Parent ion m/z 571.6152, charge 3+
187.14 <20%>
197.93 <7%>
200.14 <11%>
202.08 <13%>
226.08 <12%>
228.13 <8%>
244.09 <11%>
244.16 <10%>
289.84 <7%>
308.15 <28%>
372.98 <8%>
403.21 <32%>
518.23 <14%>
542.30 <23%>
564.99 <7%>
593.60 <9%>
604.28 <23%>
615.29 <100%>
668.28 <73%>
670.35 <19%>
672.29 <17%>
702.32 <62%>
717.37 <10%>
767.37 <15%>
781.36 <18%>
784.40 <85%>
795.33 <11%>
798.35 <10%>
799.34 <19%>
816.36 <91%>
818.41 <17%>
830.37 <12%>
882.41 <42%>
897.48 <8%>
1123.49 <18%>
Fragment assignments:
403.21	y3
518.23	y4
615.29	y5
308.15	y5²⁺
702.32	y6
816.36	y7
200.14	b2
542.30	b5
670.35	b6
784.40	b7
897.48	b8
798.35	y7-H2O
799.34	y7-NH3
767.37	b7-NH3
202.08	NS internal
228.13	NL internal
244.09	DQ internal
Best candidate: KANLDQNLNSPDNNR (confidence 99%)
Calculated mass: 1711.8238 Da; Mass error: -0.0 ppm; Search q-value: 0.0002; Protein: Resistance to glucose repression protein 1 (REG1, Q00816); Residues: 412-426; Species: Saccharomyces cerevisiae

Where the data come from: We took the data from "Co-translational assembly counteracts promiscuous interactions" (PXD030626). Species: Saccharomyces cerevisiae. Recorded for this sample: material: affinity pull-down eluate. The digesting enzyme was trypsin. Recorded on Orbitrap Fusion Lumos. Multiply charged fragments may be listed at their singly charged m/z, since the data were charge-deconvoluted.